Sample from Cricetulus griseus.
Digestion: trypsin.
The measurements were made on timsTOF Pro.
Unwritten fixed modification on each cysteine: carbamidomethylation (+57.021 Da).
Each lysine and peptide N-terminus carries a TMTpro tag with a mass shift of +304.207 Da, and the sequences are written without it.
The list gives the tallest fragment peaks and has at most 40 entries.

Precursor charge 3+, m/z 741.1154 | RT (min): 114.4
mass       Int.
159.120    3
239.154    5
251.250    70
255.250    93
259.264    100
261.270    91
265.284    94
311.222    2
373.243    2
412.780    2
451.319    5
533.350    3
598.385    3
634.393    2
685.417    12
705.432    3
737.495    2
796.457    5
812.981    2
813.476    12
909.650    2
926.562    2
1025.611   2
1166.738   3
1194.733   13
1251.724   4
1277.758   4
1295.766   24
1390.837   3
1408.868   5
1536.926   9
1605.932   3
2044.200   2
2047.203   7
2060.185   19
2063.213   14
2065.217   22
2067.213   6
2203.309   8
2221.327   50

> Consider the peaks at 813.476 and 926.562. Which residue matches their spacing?
Observed difference: 113.086. Matching residue: leucine or isoleucine (L/I). Residue mass: 113.084.

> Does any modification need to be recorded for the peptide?
No, there is none to report.

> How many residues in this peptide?
It contains 11 residues.

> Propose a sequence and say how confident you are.
KSLQETIQSFK (0.99)

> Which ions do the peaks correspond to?
412.780 → b2++
451.319 → y1
533.350 → b4++
598.385 → y2
685.417 → y3
796.457 → y4-NH3
813.476 → y4
909.650 → a3
926.562 → y5
1166.738 → a5
1194.733 → b5
1277.758 → b6-H2O
1295.766 → b6
1390.837 → b7-H2O
1408.868 → b7
1536.926 → b8
1605.932 → b9-H2O
2221.327 → parent